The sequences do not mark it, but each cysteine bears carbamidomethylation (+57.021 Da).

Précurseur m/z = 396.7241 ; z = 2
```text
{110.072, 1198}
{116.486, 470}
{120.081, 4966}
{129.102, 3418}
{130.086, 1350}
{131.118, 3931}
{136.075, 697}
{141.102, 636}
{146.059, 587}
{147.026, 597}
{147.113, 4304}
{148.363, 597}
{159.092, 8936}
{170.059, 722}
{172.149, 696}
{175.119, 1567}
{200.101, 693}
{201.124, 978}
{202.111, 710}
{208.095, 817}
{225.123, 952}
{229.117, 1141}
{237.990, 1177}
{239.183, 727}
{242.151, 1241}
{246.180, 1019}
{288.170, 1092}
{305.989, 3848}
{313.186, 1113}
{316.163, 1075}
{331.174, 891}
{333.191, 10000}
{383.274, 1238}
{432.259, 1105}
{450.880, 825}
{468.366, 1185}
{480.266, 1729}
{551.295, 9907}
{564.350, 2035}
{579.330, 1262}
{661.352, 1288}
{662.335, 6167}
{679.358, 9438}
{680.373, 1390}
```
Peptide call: IQAFWK
Estimated probability: 0.95
Formula: C40H57N9O8
Theoretical neutral mass: 791.4330 Da
Explained intensity: 65%
Backbone bonds with an ion: 5 of 5
Measured neutral mass: 791.434 Da
Stretches of unproven order: none
Ion assignments:
```text
{110.072, 1198} n/a
{116.486, 470} n/a
{120.081, 4966} imm. F
{129.102, 3418} y_1-H2O
{130.086, 1350} y_1-NH3
{131.118, 3931} n/a
{136.075, 697} n/a
{141.102, 636} n/a
{146.059, 587} n/a
{147.026, 597} n/a
{147.113, 4304} y_1
{148.363, 597} n/a
{159.092, 8936} imm. W
{170.059, 722} n/a
{172.149, 696} n/a
{175.119, 1567} n/a
{200.101, 693} internal QA
{201.124, 978} n/a
{202.111, 710} n/a
{208.095, 817} n/a
{225.123, 952} b_2-NH3
{229.117, 1141} n/a
{237.990, 1177} n/a
{239.183, 727} n/a
{242.151, 1241} b_2
{246.180, 1019} n/a
{288.170, 1092} n/a
{305.989, 3848} n/a
{313.186, 1113} b_3
{316.163, 1075} y_2-NH3
{331.174, 891} n/a
{333.191, 10000} y_2
{383.274, 1238} n/a
{432.259, 1105} n/a
{450.880, 825} n/a
{468.366, 1185} n/a
{480.266, 1729} y_3
{551.295, 9907} y_4
{564.350, 2035} n/a
{579.330, 1262} n/a
{661.352, 1288} n/a
{662.335, 6167} y_5-NH3
{679.358, 9438} y_5
{680.373, 1390} n/a
```

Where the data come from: The sample material stems from Homo sapiens. Enzymatic digestion was performed using trypsin. These are HCD spectra.